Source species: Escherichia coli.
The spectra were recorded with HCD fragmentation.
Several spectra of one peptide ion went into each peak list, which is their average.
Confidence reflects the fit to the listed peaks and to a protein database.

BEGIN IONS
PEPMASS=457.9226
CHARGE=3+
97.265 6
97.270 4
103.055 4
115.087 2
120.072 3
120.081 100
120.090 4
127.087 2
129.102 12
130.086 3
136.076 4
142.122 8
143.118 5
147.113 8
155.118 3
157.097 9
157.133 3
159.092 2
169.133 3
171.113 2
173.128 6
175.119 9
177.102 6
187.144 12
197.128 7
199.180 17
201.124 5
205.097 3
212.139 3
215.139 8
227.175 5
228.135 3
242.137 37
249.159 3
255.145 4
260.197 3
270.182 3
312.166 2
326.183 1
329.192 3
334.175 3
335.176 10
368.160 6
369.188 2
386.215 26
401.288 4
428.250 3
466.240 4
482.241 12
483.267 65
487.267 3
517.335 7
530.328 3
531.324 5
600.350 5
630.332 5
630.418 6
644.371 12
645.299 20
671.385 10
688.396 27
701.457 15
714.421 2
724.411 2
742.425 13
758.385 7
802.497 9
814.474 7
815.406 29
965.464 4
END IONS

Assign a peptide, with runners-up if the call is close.
KWTALAAFPGGPR [firm, 99%]

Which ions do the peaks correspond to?
Imm-F 120.081, Imm-W 159.092, y(1) 175.119, y(5)^2+ 242.137, y(2)-NH3 255.145, y(3)-NH3 312.166, y(3) 329.192, y(4)-NH3 369.188, y(4) 386.215, y(5)-NH3 466.240, y(5) 483.267, b(4) 487.267, b(5) 600.350, y(6) 630.332, b(6) 671.385, a(7) 714.421, b(7)-H2O 724.411, b(7) 742.425

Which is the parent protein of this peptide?
N-acetylneuraminate epimerase (nanM, P39371), residues 63 to 75.

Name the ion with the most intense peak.
The peak at m/z 120.081 comes from Imm-F, that is, the immonium ion of phenylalanine.

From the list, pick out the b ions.
b4, b5, b6 and b7.